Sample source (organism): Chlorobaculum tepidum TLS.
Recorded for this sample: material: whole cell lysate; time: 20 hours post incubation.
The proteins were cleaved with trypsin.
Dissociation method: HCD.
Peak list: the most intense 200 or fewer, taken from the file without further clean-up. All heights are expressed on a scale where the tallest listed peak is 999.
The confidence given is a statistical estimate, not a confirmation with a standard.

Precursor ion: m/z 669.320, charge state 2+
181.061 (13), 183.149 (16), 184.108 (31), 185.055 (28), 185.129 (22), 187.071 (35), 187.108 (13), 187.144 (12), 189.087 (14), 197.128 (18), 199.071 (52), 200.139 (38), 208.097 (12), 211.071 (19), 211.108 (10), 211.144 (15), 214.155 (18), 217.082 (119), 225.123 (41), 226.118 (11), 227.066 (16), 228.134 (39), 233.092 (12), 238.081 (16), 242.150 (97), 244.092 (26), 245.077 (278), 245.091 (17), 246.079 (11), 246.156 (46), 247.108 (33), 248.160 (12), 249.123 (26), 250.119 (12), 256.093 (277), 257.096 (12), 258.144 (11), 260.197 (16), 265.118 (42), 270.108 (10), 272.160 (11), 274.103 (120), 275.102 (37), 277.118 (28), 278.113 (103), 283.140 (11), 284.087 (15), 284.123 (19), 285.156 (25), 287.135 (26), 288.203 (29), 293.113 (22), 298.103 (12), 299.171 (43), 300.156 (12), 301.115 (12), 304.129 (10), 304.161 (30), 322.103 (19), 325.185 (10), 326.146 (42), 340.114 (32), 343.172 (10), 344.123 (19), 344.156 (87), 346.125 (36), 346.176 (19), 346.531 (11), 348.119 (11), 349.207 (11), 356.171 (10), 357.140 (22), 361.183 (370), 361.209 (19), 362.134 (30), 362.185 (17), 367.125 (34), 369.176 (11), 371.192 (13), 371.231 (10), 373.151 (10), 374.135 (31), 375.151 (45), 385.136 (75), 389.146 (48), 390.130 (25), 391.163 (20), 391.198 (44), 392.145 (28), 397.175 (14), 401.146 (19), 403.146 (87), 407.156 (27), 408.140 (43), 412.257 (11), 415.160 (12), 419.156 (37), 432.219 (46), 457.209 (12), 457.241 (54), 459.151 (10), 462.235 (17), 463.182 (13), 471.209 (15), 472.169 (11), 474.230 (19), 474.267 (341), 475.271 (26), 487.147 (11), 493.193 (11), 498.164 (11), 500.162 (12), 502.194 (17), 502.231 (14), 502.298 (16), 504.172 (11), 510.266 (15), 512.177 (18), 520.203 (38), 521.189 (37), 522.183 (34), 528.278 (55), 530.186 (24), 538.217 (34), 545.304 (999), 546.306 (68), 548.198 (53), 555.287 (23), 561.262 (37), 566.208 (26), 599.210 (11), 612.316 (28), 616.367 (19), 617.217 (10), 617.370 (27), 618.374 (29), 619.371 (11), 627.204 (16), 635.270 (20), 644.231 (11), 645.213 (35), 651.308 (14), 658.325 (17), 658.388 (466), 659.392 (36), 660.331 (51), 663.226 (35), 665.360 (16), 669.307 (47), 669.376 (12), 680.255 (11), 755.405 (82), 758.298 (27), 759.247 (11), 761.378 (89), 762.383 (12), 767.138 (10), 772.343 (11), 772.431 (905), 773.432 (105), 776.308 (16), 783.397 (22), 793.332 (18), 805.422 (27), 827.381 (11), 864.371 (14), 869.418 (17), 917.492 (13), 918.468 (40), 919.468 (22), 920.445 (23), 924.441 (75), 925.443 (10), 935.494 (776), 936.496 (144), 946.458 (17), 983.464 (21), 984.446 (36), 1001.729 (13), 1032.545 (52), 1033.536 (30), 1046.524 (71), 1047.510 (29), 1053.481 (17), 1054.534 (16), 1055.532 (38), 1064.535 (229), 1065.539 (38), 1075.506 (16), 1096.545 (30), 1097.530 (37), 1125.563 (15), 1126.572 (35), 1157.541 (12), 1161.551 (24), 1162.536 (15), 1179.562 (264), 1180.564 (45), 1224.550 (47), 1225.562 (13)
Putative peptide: GTDEYNIALGER, confident
Calculated monoisotopic mass: 1336.6259 Da
Explained intensity: 73%
Bond coverage: 9 of 11
From protein: Peptidoglycan-associated lipoprotein (pal, Q8KEP8)
Residues: 109-120
Species: Chlorobaculum tepidum
Residues whose order the peaks leave open: G1-T2, E11-R12
Matched peaks: 545.304 (y5), 772.431 (y7), 935.494 (y8), 658.388 (y6), 361.183 (y3), 474.267 (y4), 245.077 (internal-DE), 256.093 (b3-H2O), 1179.562 (y10), 1064.535 (y9), 936.496 (y8 isotope), 274.103 (b3), 217.082 (internal-TD), 773.432 (y7 isotope), 278.113 (internal-YN), 242.150 (internal-ALG), 344.156 (y3-NH3), 403.146 (b4), 755.405 (y7-NH3), 385.136 (b4-H2O), 1046.524 (y9-H2O), 546.306 (y5 isotope), 528.278 (y5-NH3), 457.241 (y4-NH3), 548.198 (b5-H2O), 199.071 (internal-TD-H2O), 389.146 (internal-EYN-H2O), 1180.564 (y10 isotope), 375.151 (a4), 391.198 (internal-YNI), 299.171 (internal-NIA), 408.140 (internal-DEY), 265.118 (internal-EY-CO), 918.468 (y8-NH3), 228.134 (internal-NI), 1065.539 (y9 isotope), 200.139 (internal-NI-CO), 275.102 (internal-EY-H2O), 659.392 (y6 isotope), 346.125 (internal-TDE), 187.071 (internal-GE), 663.226 (b6-NH3), 522.183 (internal-DEYN), 538.217 (a5), 304.161 (y2), 1047.510 (y9-NH3), 407.156 (internal-EYN), 566.208 (b5), 475.271 (y4 isotope), 287.135 (y2-NH3), 390.130 (internal-DEY-H2O), 1161.551 (y10-H2O), 919.468 (y8-NH3 isotope), 293.113 (internal-EY), 185.129 (internal-IA), 793.332 (b7), 462.235 (internal-YNIA), 362.185 (y3 isotope), 227.066 (internal-DE-H2O), 776.308 (b7-NH3), 1162.536 (y10-NH3), 864.371 (b8), 189.087 (internal-TD-CO), 917.492 (y8-H2O), 371.192 (internal-ALGE), 250.119 (internal-YN-CO), 257.096 (b3-H2O isotope), 300.156 (internal-LGE), 680.255 (b6), 412.257 (internal-NIAL), 246.079 (internal-DE isotope), 343.172 (y3-H2O)